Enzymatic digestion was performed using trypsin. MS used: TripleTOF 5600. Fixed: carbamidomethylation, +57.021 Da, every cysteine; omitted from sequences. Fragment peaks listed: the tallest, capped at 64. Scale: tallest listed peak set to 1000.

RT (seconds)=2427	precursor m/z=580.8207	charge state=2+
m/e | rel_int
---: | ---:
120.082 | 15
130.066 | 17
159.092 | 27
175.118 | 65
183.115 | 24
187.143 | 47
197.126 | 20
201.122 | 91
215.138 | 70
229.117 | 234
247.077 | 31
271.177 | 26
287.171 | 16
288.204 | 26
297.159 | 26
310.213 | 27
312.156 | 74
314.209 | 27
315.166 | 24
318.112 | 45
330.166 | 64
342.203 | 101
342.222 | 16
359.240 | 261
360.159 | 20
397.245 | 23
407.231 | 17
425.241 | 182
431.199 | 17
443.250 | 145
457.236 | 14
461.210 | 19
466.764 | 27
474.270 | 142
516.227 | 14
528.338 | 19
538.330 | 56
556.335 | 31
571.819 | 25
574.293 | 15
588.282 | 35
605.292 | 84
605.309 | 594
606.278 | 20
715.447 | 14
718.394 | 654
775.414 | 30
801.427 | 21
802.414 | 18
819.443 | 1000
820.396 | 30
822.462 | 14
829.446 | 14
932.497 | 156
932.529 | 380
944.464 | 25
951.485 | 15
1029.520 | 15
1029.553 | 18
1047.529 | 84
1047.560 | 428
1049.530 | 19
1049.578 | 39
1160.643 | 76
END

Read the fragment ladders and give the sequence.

The neutral mass is 1159.627 Da for the 2+ precursor at m/z 580.8207.

y ions read from the C-terminal end; the starting point is water plus a proton (19.018):
y1 175.118: +156.100 = R
y2 288.204: +113.086 = L/I
y3 359.240: +71.036 = A
y4 474.270: +115.030 = D
y5 605.309: +131.039 = M
y6 718.394: +113.085 = L/I
y7 819.443: +101.049 = T
y8 932.529: +113.086 = L/I
y9 1047.560: +115.031 = D
Step from the last y ion to MH+: 113.07 = L/I

Reading from the N-terminal end, the b series starts at a proton (1.007):
b2 229.117: +228.110 = a gap that could be D + L/I, or E + V, or M + P
b3 342.203: +113.086 = L/I
b4 443.250: +101.047 = T
b5 556.335: +113.085 = L/I
b7 802.414: +246.079 = a gap that could be D + M
Gap between the last b ion and the whole peptide (MH+, less water): 340.21 = an unassigned stretch

Answer: the peptide is IDITIMDALR, with calculated mass 1159.627 Da. Caveat: nothing in these steps tells L from I.

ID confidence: 0.99
Explained peaks: y1 175.118, y2 288.204, y3 359.240, y4 474.270, y5 605.309, y6 718.394, y7 819.443, y8 932.529, y8^2 466.764, y9 1047.560, b2 229.117, b3 342.203, b4 443.250, b5 556.335, b7 802.414, y2-NH3 271.177, y4-NH3 457.236, y5-NH3 588.282, y7-H2O 801.427, y9-H2O 1029.553, b4-H2O 425.241, b5-H2O 538.330, a2 201.122, a3 314.209, a5 528.338, precursor-H2O^2 571.819, precursor 1160.643, internal IT-CO 187.143, internal IT 215.138, internal MD 247.077, internal DIT-H2O 312.156, internal MDA 318.112, internal DIT 330.166, internal IMD 360.159, internal IMDA 431.199, internal TIMD 461.210